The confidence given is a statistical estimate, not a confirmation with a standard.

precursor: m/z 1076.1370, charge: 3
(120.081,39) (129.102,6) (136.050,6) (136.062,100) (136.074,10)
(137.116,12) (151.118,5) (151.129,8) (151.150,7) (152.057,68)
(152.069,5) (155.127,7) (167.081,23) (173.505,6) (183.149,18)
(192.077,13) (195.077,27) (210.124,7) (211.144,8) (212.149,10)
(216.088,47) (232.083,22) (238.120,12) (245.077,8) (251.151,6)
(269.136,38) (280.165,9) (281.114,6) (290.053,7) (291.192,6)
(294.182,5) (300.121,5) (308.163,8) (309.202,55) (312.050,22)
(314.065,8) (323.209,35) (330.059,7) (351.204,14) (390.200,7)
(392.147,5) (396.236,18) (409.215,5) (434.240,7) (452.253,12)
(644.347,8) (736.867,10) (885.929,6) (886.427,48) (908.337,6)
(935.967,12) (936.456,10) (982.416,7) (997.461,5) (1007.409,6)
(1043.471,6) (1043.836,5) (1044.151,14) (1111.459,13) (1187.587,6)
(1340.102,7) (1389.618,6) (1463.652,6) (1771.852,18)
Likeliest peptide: AS(+79.97)PITNDGEDEFVPSDGLDK(+8.01)DEYTFSPGK(+8.01)
Confidence: 98%
Mods: phosphorylation on S2, a heavy SILAC label on K20 and a heavy SILAC label on K29 | Molecular formula: C124[13C]12H201N28[15N]4O56P | Matched intensity: 36% | Bonds covered: 11 of 28 | From protein: DNA topoisomerase 2-beta (TOP2B, Q02880) | Position in protein: 1399-1427 | Protein's organism: Homo sapiens
Explained peaks:
(120.081,39)[imm(F)] (129.102,6)[?] (136.050,6)[?] (136.062,100)[?] (136.074,10)[imm(Y)]
(137.116,12)[y1-H2O] (151.118,5)[?] (151.129,8)[?] (151.150,7)[?] (152.057,68)[?]
(152.069,5)[?] (155.127,7)[y1] (167.081,23)[?] (173.505,6)[?] (183.149,18)[?]
(192.077,13)[?] (195.077,27)[?] (210.124,7)[?] (211.144,8)[?] (212.149,10)[y2]
(216.088,47)[?] (232.083,22)[?] (238.120,12)[b3-H3PO4] (245.077,8)[?] (251.151,6)[?]
(269.136,38)[?] (280.165,9)[?] (281.114,6)[?] (290.053,7)[?] (291.192,6)[y3-H2O]
(294.182,5)[?] (300.121,5)[int(PSD)] (308.163,8)[?] (309.202,55)[y3] (312.050,22)[?]
(314.065,8)[?] (323.209,35)[?] (330.059,7)[?] (351.204,14)[b4-H3PO4] (390.200,7)[?]
(392.147,5)[int(DEF)] (396.236,18)[y4] (409.215,5)[?] (434.240,7)[?] (452.253,12)[b5-H3PO4]
(644.347,8)[y6] (736.867,10)[y13(2+)] (885.929,6)[?] (886.427,48)[y16(2+)] (908.337,6)[?]
(935.967,12)[y17(2+)] (936.456,10)[y8] (982.416,7)[b10-H3PO4] (997.461,5)[?] (1007.409,6)[?]
(1043.471,6)[precursor-H3PO4(3+)] (1043.836,5)[?] (1044.151,14)[?] (1111.459,13)[b11-H3PO4] (1187.587,6)[y10]
(1340.102,7)[?] (1389.618,6)[y25(2+)] (1463.652,6)[?] (1771.852,18)[y16]

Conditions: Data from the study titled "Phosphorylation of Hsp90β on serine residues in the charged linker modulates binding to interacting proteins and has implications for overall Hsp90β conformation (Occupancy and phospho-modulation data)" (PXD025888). Source species: Homo sapiens. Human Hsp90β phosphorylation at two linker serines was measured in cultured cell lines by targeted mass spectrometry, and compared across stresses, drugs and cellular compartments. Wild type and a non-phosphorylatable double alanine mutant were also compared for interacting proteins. Spectra were acquired on Orbitrap Fusion.